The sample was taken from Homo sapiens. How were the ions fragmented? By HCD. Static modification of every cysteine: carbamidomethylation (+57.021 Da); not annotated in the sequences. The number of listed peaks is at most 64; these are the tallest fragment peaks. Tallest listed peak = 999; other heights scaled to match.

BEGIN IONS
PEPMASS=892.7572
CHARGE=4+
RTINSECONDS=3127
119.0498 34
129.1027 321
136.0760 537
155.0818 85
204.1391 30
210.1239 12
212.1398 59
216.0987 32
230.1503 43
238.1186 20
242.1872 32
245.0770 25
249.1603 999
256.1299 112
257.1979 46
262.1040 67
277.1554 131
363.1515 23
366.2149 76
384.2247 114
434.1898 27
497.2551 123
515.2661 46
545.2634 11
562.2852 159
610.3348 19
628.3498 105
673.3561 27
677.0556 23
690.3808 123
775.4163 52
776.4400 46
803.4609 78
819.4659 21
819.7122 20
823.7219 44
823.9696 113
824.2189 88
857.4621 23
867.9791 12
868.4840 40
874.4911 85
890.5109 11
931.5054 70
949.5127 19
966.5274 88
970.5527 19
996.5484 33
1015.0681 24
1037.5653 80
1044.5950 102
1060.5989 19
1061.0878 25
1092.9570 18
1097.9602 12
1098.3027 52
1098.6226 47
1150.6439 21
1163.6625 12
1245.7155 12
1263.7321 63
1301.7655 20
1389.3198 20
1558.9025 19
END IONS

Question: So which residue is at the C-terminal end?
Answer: Glutamate [E].

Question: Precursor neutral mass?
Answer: Neutral mass = 4 × (m/z − 1.00728) = 3567.000 Da.

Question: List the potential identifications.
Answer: YIPGTKMIFVGIKKKEERADLIAYLKKATNE
Estimated probability: 0.99

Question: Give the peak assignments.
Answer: 249.1603 [a2]; 136.0760 [imm(Y)]; 562.2852 [y5]; 277.1554 [b2]; 690.3808 [y6]; 384.2247 [y10+++]; 823.9696 [y29++++ isotope]; 256.1299 [int. PGT]; 628.3498 [int. PGTKMI]; 824.2189 [y29++++ 2nd isotope]; 966.5274 [y8]; 155.0818 [int. PG]; 1037.5653 [y9]; 803.4609 [y7]; 262.1040 [y2]; 1263.7321 [y11]; 212.1398 [int. TK-H2O]; 515.2661 [int. PGTKM]; 257.1979 [int. KK]; 823.7219 [y29++++]; 230.1503 [int. TK]; 996.5484 [y17++]; 242.1872 [int. IK]; 216.0987 [int. TN]; 673.3561 [y6-NH3]; 434.1898 [y4]; 245.0770 [y2-NH3]; 363.1515 [y3]; 1150.6439 [b10]; 1389.3198 [y24++]; 1301.7655 [b23++]; 238.1186 [int. PGT-H2O]; 949.5127 [y8-NH3]; 1060.5989 [y18++]; 1558.9025 [b14-H2O]; 867.9791 [y15++]; 1097.9602 [y29+++]; 1245.7155 [y11-H2O]; 545.2634 [y5-NH3]